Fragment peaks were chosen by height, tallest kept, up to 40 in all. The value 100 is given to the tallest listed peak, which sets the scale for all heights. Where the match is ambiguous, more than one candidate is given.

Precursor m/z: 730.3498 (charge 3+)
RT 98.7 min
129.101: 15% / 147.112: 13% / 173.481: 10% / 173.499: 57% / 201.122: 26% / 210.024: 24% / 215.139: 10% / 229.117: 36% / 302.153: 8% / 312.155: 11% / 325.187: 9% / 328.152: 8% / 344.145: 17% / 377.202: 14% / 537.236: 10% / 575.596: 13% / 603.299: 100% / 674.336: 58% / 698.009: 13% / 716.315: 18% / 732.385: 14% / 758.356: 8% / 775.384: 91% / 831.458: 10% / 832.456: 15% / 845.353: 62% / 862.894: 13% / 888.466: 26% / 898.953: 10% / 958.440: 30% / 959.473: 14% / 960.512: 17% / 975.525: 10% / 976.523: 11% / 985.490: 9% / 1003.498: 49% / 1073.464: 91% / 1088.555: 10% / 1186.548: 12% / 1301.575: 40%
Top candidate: KAEEEEEIDIDLTAPETEK
Match probability: 99%
Other candidates: none found
Modifications: none; Chemical formula: C92H149N21O40; Error: +0.2 ppm; Bond coverage: 11 of 18; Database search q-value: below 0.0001; Order not shown by the fragments: K1-E6, P15-E16, T17-E18
Identified fragments:
129.101: 15% y1-H2O / 147.112: 13% y1 / 173.481: 10% n/a / 173.499: 57% n/a / 201.122: 26% internal ID-CO / 210.024: 24% n/a / 215.139: 10% internal LT / 229.117: 36% internal ID / 302.153: 8% y5^2 / 312.155: 11% b3-NH3 / 325.187: 9% n/a / 328.152: 8% internal PET / 344.145: 17% internal DID / 377.202: 14% y3 / 537.236: 10% b9^2 / 575.596: 13% n/a / 603.299: 100% y5 / 674.336: 58% y6 / 698.009: 13% n/a / 716.315: 18% b6 / 732.385: 14% n/a / 758.356: 8% b13^2 / 775.384: 91% y7 / 831.458: 10% n/a / 832.456: 15% n/a / 845.353: 62% b7 / 862.894: 13% n/a / 888.466: 26% y8 / 898.953: 10% n/a / 958.440: 30% b8 / 959.473: 14% n/a / 960.512: 17% n/a / 975.525: 10% n/a / 976.523: 11% n/a / 985.490: 9% y9-H2O / 1003.498: 49% y9 / 1073.464: 91% b9 / 1088.555: 10% n/a / 1186.548: 12% b10 / 1301.575: 40% b11

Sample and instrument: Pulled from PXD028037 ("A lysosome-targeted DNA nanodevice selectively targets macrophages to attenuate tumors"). The sample was taken from Mus musculus. Digest: trypsin. Setup: Orbitrap Fusion Lumos, HCD.